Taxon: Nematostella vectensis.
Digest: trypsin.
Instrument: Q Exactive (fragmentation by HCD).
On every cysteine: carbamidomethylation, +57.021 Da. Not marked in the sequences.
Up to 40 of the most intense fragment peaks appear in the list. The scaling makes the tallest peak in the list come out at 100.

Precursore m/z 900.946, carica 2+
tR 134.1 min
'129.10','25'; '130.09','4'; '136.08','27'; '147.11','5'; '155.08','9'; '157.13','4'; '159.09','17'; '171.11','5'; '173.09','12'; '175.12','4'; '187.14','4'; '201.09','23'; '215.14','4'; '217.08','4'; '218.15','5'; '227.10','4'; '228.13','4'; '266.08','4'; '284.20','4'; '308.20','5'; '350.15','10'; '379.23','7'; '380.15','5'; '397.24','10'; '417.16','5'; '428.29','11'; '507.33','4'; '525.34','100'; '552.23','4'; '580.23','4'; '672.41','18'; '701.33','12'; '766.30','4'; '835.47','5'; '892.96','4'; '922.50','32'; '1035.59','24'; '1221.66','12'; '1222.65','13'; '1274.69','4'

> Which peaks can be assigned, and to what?
129.10 [y1-H2O] | 130.09 [y1-NH3] | 136.08 [immonium Y] | 147.11 [y1] | 159.09 [immonium W] | 173.09 [a2] | 201.09 [b2] | 217.08 [TD internal] | 218.15 [y2] | 308.20 [PPL internal] | 350.15 [YW internal] | 380.15 [TDY internal] | 417.16 [b4] | 428.29 [y4] | 525.34 [y5] | 552.23 [a5] | 580.23 [b5] | 672.41 [y6] | 766.30 [b6] | 835.47 [y7] | 922.50 [y8] | 1035.59 [y9] | 1221.66 [y10]

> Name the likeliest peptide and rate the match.
1. AETDYWLSYFPPLAK (99%)

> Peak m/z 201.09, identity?
At m/z 201.09 the ion is b2, which denotes the first 2 residues (AE), charge 1+.

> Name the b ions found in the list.
b2, b4, b5 and b6.

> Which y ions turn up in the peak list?
y1, y2, y4, y5, y6, y7, y8, y9 and y10.

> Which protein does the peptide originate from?
leucine--tRNA ligase (NEMVEDRAFT_v1g107058, A7S766), residues 33 to 47.